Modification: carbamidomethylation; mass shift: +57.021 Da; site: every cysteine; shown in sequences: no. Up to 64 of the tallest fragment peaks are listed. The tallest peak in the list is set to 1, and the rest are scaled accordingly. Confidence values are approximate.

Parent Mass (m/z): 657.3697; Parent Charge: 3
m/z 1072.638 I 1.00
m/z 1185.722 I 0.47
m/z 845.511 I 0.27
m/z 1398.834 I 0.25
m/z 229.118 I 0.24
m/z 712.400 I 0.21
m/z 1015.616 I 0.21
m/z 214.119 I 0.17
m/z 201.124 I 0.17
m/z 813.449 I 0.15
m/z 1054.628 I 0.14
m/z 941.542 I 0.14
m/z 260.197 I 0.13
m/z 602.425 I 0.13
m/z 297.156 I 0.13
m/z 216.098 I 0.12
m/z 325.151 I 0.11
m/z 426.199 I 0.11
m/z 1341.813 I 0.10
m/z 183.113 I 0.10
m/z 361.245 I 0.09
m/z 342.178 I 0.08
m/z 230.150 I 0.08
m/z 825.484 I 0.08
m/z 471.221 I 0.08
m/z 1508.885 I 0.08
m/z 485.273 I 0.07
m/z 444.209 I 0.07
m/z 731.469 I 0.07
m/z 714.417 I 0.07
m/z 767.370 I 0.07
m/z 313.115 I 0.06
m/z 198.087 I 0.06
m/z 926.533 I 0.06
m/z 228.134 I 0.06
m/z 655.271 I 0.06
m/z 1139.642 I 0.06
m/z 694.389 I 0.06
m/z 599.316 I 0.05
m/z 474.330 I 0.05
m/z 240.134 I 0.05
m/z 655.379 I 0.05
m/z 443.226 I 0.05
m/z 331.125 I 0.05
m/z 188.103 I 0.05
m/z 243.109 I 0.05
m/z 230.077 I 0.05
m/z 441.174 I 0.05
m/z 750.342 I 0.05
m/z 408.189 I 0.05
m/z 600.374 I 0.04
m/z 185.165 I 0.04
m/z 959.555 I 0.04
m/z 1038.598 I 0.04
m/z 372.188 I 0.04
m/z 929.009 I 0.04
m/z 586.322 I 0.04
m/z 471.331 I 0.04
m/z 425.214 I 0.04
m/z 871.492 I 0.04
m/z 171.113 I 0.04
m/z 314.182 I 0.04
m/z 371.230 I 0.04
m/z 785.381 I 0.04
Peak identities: 171.11 int. IG; 188.10 int. NT-CO; 198.09 int. NT-H2O; 201.12 a2; 214.12 int. GGV; 216.10 int. NT; 228.13 int. IN; 229.12 b2; 230.08 int. DN; 230.15 int. TK; 243.11 int. QGG; 260.20 y2; 313.12 int. DNT-H2O; 325.15 b3-H2O; 331.13 int. DNT; 342.18 int. QGGV; 361.25 y3; 371.23 int. EKL; 372.19 int. NEK; 426.20 b4-H2O; 444.21 b4; 471.33 int. KLTK; 474.33 y4; 485.27 int. INEK; 602.43 y5; 731.47 y6; 767.37 b8-H2O; 785.38 b8; 845.51 y7; 871.49 y17^2+; 929.01 y18^2+; 1015.62 y9; 1054.63 y10-H2O; 1072.64 y10; 1185.72 y11; 1341.81 y13; 1398.83 y14; 1508.89 y15-H2O
Leading candidate: LDNTQGGVIGGINEKLTKL (confidence 0.99)
PTMs: none
Monoisotopic mass: 1969.0844 Da
Cleavages seen: 14 of 18
From protein: Acidic leucine-rich nuclear phosphoprotein 32-related protein 2 (T19H12.2, O01615)
Position in protein: 22-40

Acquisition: In terms of species, the sample is from Caenorhabditis elegans. Sample details: strain: syp-4::ha(ie29); gfp::cosa-1(meIs8); genotype: HA-tagged SYP-4, GFP-tagged COSA-1; material: meiotic nuclei from germline; time: young adult (48 hours after L1); medium: peptone-enriched nematode growth medium with E. coli OP50; treatment: bait: anti-HA antibody (SYP-4::HA); extract: anti-HA immunoprecipitation, in-gel digestion. Digestion: chymotrypsin.